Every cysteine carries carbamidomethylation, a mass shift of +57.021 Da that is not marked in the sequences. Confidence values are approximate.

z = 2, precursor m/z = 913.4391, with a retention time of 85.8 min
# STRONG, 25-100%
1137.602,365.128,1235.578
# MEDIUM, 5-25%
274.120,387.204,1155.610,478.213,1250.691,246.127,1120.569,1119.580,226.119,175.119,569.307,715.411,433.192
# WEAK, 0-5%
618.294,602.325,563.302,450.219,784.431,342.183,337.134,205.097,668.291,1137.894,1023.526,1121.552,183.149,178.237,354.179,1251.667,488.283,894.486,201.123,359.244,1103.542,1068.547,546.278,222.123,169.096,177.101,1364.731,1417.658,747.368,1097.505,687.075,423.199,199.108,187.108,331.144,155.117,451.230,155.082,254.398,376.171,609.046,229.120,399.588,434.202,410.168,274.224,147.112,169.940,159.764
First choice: GFCLIPQQS[Phospho]INEAIR, very high, 99%
Elemental formula: C76H125N22O26PS; Precursor mass error: +2.3 ppm; Protein match: Glutamate receptor 1 (Gria1, P23818); Residues: 841-855; Species: Mus musculus; Stretches of unproven order: G1-F2, P6-S9, A13-I14
Peak labels: 175.12 y1 | 359.24 y3 | 488.28 y4 | 602.33 y5 | 715.41 y6 | 1235.58 y10 | 618.29 y10^2+ | 205.10 b2 | 365.13 b3 | 478.21 b4 | 784.43 y7-H3PO4 | 433.19 y7-NH3^2+ | 1137.60 y10-H3PO4 | 569.31 y10-H3PO4^2+ | 1250.69 y11-H3PO4 | 177.10 a2 | 337.13 a3 | 450.22 a4 | 226.12 internal PQ | 354.18 internal PQQ | 387.20 internal CLI

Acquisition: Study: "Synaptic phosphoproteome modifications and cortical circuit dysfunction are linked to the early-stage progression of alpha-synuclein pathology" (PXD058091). The sample was prepared from Mus musculus. Recorded for this sample: strain: C57; material: sensorimotor cortex homogenate; treatment: monomeric alpha-synuclein (control); time: 3 months post-injection; extract: phosphopeptide enrichment (PolyMAC). Peptides were generated by digestion with trypsin. Instrument: Orbitrap Fusion Lumos, HCD.